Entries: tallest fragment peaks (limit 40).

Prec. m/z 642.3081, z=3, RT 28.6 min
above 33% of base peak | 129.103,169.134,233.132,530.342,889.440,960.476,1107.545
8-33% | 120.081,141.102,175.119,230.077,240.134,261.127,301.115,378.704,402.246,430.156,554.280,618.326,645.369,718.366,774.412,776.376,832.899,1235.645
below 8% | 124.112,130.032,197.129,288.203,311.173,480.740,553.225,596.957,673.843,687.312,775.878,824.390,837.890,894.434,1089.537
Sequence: M[+15.9949]INDAEKFADEDKNLR [99%]
Intensity explained: 76%
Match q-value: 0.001
Annotated peaks: 120.08 [imm. F]; 175.12 [y1]; 197.13 [b2-CH4SO]; 230.08 [internal ND]; 233.13 [a2]; 261.13 [b2]; 288.20 [y2]; 301.12 [internal NDA]; 311.17 [b3-CH4SO]; 378.70 [y6-H2O++]; 402.25 [y3]; 430.16 [internal NDAE]; 480.74 [y8++]; 530.34 [y4]; 554.28 [y9++]; 618.33 [y10++]; 645.37 [y5]; 673.84 [y11-H2O++]; 718.37 [y12++]; 774.41 [y6]; 775.88 [y13++]; 776.38 [y13++ isotope]; 824.39 [y14-NH3++]; 832.90 [y14++]; 889.44 [y7]; 960.48 [y8]; 1089.54 [y9-H2O]; 1107.55 [y9]; 1235.65 [y10]

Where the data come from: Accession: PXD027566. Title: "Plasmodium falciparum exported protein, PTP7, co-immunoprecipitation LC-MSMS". The biological source of the sample is Plasmodium falciparum 3D7. Experimental condition: material: infected red blood cells, mid-trophozoite stage; genotype: PTP7-GFP endogenous tag; treatment: GFP-Trap pull-down of PTP7-GFP; time: mid-trophozoite stage; medium: RPMI 1640 with human serum and AlbuMAX II, human red blood cells; extract: co-immunoprecipitation eluate (GFP-Trap). The proteins were cleaved with trypsin. The peptides were measured on Q Exactive HF.